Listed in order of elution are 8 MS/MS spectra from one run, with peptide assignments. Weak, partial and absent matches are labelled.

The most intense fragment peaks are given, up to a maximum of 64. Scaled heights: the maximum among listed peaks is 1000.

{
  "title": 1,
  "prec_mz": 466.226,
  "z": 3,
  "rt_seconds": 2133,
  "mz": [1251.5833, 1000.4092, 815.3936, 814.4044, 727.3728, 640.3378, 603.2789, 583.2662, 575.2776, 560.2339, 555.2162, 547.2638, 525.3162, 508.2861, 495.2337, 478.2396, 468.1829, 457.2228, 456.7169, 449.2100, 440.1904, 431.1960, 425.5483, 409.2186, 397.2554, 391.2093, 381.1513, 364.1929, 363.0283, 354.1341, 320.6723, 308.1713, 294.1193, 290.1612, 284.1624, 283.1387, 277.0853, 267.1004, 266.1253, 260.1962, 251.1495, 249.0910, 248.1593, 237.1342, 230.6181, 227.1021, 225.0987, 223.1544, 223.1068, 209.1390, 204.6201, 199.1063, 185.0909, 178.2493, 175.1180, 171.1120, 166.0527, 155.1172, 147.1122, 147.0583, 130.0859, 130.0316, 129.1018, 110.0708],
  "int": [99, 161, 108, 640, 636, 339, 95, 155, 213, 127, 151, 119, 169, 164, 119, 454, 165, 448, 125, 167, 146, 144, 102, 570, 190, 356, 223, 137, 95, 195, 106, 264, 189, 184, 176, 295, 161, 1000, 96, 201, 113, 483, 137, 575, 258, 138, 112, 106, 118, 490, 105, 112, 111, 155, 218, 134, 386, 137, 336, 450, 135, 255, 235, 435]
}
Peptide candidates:
1) HVATC[+71.0371]SSDQHIK (confidence 90%)
Marked peaks: [(814.4044, "y(7)"), (727.3728, "y(6)"), (237.1342, "b(2)"), (409.2186, "b(4)"), (209.1390, "a(2)"), (110.0708, "immonium H"), (391.2093, "b(4)-H2O"), (640.3378, "y(5)"), (147.1122, "y(1)"), (308.1713, "b(3)"), (129.1018, "y(1)-H2O"), (381.1513, "int. DQH"), (260.1962, "y(2)"), (397.2554, "y(3)"), (290.1612, "b(3)-H2O"), (525.3162, "y(4)"), (468.1829, "int. SDQH"), (508.2861, "y(4)-NH3"), (1000.4092, "b(9)"), (583.2662, "b(5)"), (364.1929, "y(6)++"), (130.0859, "y(1)-NH3"), (171.1120, "int. VA"), (560.2339, "b(10)-H2O++"), (251.1495, "int. HI"), (320.6723, "y(5)++"), (223.1544, "int. HI-CO"), (266.1253, "int. QH")]

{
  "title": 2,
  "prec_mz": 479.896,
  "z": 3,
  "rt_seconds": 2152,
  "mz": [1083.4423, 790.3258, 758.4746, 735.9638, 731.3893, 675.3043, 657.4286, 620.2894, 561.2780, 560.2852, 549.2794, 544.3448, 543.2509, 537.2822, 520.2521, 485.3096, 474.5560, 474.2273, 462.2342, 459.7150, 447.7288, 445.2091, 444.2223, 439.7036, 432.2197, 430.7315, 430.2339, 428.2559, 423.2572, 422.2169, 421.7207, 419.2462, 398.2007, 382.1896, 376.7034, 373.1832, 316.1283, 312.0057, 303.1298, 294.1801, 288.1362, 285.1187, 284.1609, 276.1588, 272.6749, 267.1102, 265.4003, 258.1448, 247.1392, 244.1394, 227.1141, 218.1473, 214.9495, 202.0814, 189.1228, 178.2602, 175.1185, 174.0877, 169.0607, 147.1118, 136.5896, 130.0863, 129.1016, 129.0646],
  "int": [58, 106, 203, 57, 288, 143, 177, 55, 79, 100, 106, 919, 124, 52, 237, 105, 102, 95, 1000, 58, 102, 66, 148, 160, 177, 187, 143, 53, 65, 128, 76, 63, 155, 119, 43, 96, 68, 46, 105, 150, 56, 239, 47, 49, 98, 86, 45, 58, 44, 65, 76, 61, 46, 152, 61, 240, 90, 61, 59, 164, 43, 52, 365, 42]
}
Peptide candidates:
1) SRFEKDDQQER (confidence 99%)
Formula: C58H92N20O23
Bonds covered: 7 of 10
Residues the ladder does not order: S1-R2, F3-E4, Q9-E10
Marked peaks: [(520.2521, "b(4)"), (432.2197, "y(3)"), (439.7036, "b(7)++"), (675.3043, "y(5)"), (543.2509, "y(4)-NH3"), (382.1896, "b(6)++"), (790.3258, "y(6)"), (560.2852, "y(4)"), (373.1832, "b(6)-H2O++"), (175.1185, "y(1)"), (227.1141, "b(2)-NH3"), (244.1394, "b(2)"), (459.7150, "y(7)++")]

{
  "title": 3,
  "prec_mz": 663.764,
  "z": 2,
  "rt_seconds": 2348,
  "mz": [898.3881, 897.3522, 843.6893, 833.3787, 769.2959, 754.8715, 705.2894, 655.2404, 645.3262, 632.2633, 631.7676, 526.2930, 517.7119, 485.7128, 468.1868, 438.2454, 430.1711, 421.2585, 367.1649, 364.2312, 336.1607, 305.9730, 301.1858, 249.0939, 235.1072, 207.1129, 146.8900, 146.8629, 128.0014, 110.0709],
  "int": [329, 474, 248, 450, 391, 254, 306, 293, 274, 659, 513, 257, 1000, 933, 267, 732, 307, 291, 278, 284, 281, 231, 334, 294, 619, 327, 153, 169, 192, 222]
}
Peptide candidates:
1) YEHQDMNM(+15.99)SR (confidence 50%)
2) YEHQDM(+15.99)NMSR (confidence 40%)
Marked peaks (top candidate): [(517.7119, "y(8)++"), (485.7128, "y(8)-CH4SO++"), (632.2633, "precursor-CH4SO++ isotope"), (631.7676, "precursor-CH4SO++"), (897.3522, "y(7)"), (769.2959, "y(6)"), (430.1711, "b(3)"), (655.2404, "precursor-NH3++"), (110.0709, "immonium H")]

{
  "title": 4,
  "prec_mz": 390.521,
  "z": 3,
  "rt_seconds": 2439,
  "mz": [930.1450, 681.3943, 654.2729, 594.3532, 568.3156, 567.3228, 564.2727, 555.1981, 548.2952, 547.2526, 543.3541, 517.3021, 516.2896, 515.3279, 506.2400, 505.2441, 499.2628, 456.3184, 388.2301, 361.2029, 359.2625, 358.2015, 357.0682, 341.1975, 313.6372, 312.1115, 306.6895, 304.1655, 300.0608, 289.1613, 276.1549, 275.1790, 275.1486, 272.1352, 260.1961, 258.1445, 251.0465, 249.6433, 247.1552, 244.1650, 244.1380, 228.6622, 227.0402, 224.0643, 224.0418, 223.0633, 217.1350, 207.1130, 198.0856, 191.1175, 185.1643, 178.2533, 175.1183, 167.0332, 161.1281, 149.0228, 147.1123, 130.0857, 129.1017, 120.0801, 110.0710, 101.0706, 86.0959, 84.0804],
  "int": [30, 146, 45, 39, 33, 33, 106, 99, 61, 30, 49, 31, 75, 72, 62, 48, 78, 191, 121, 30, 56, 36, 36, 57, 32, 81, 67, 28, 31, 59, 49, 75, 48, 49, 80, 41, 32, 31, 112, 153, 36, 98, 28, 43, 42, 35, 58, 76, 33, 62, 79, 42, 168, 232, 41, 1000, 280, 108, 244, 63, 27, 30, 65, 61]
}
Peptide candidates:
1) C[+71.0371]HGEGVQVNR (confidence 90%)
Marked peaks: [(175.1183, "y(1)"), (388.2301, "y(3)"), (555.1981, "b(5)"), (312.1115, "b(2)"), (499.2628, "y(4)-NH3"), (516.2896, "y(4)"), (289.1613, "y(2)"), (272.1352, "y(2)-NH3"), (654.2729, "b(6)"), (101.0706, "immonium Q"), (110.0710, "immonium H")]

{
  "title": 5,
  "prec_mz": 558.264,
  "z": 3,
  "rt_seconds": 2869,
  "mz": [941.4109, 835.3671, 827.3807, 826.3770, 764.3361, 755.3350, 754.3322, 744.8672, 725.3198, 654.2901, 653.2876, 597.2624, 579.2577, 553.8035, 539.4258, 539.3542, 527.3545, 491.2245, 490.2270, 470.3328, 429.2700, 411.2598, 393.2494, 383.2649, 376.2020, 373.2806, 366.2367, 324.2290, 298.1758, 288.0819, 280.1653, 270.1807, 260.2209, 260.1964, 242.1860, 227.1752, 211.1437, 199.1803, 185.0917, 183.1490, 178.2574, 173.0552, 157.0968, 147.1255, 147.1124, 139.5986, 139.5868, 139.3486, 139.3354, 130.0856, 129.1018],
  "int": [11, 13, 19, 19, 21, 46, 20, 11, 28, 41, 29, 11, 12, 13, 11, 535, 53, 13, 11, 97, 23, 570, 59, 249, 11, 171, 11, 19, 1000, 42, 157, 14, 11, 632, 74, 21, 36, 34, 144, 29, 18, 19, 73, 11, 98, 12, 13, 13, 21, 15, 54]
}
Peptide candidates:
1) VHSGSEQLANASEDTK (confidence 90%)
Formula: C67H109N21O29
Bonds covered: 6 of 15
Residues the ladder does not order: V1-E6, N10-A11, S12-T15
Marked peaks: [(147.1124, "y(1)"), (129.1018, "y(1)-H2O"), (755.3350, "b(15)-NH3++"), (725.3198, "b(7)"), (764.3361, "y(7)"), (130.0856, "y(1)-NH3"), (835.3671, "y(8)"), (579.2577, "y(5)"), (597.2624, "b(6)")]
Apparently also in the isolation window: DGDATYDEAR/2 at m/z 556.73, with b(2) 173.0552, b(3) 288.0819, y(4) 490.2270, y(5) 653.2876, y(6) 754.3322

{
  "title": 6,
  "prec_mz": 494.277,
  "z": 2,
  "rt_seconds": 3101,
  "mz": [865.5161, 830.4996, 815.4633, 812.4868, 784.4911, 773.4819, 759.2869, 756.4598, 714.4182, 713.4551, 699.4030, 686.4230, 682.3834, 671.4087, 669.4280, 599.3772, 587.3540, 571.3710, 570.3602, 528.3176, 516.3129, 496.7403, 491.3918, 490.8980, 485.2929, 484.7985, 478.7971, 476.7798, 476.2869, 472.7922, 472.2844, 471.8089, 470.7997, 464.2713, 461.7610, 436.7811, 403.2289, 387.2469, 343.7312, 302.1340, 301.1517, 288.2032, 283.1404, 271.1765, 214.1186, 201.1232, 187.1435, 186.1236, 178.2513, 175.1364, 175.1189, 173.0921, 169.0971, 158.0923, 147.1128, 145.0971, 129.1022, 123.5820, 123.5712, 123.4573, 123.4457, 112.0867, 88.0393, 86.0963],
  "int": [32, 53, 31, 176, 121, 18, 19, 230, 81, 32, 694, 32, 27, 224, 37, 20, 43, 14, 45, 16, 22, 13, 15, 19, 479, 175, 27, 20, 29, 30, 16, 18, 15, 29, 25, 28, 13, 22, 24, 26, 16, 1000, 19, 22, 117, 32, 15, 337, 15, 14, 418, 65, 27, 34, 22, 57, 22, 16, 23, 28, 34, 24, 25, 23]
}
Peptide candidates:
1) TAEVALQQK (confidence 90%)
Formula: C42H74N12O15
Bonds covered: 6 of 8
Residues the ladder does not order: T1-A2
Marked peaks: [(173.0921, "b(2)"), (145.0971, "a(2)"), (587.3540, "y(5)"), (686.4230, "y(6)"), (815.4633, "y(7)"), (302.1340, "b(3)"), (86.0963, "immonium L/I"), (129.1022, "y(1)-H2O"), (516.3129, "y(4)"), (147.1128, "y(1)"), (403.2289, "y(3)")]

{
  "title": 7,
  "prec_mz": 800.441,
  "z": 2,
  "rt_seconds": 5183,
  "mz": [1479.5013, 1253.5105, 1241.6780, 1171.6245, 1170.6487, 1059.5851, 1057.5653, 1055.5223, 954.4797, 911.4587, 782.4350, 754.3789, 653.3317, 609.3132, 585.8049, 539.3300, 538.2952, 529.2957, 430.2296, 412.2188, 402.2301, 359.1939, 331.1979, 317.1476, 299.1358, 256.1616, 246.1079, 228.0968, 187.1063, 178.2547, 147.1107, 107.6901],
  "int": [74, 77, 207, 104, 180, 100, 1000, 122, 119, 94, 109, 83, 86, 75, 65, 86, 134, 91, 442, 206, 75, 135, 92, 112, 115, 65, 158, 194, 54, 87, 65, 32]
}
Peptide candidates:
1) SSAIAIPTHLYGLEK (confidence 90%)
Formula: C73H118N18O22
Bonds covered: 6 of 14
Residues the ladder does not order: S1-A3, P7-L10, Y11-E14
Marked peaks: [(1057.5653, "y(9)"), (430.2296, "b(5)"), (1241.6780, "y(11)"), (412.2188, "b(5)-H2O"), (228.0968, "b(3)-H2O"), (1170.6487, "y(10)"), (246.1079, "b(3)"), (359.1939, "b(4)"), (331.1979, "a(4)"), (529.2957, "y(9)++"), (609.3132, "y(5)"), (147.1107, "y(1)")]

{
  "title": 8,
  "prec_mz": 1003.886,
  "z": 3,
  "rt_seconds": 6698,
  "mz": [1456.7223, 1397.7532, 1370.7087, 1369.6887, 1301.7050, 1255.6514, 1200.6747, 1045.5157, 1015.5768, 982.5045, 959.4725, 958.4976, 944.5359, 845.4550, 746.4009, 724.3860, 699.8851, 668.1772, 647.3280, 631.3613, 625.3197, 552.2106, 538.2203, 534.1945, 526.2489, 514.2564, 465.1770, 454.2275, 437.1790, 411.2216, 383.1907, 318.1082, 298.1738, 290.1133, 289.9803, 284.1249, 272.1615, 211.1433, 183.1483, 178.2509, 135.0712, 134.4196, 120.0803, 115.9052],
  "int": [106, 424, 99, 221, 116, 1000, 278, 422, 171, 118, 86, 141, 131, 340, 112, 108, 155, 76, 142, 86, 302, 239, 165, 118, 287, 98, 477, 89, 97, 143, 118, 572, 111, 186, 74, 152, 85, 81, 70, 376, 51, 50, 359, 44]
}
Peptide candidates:
1) TAVFVLSTLQQLDPVPGEVAVVVIC[+71.0371]NAR (confidence 90%)
Marked peaks: [(1397.7532, "y(13)"), (120.0803, "immonium F"), (845.4550, "y(7)"), (1015.5768, "y(9)"), (284.1249, "int. PGE"), (647.3280, "y(5)"), (944.5359, "y(8)"), (383.1907, "int. VPGE"), (746.4009, "y(6)"), (454.2275, "int. QLDP"), (272.1615, "b(3)")]

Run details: Yeast (Saccharomyces cerevisiae) strains expressing HA-tagged Tom40 or a Tom40-18 variant were compared with a pdr5-deletion strain carrying the empty p426-ADH vector, four replicates each. The design likely probes proteins associated with the mitochondrial outer membrane translocase Tom40. Experimental condition: organism: Saccharomyces cerevisiae. Digested with trypsin. Fragmentation: HCD.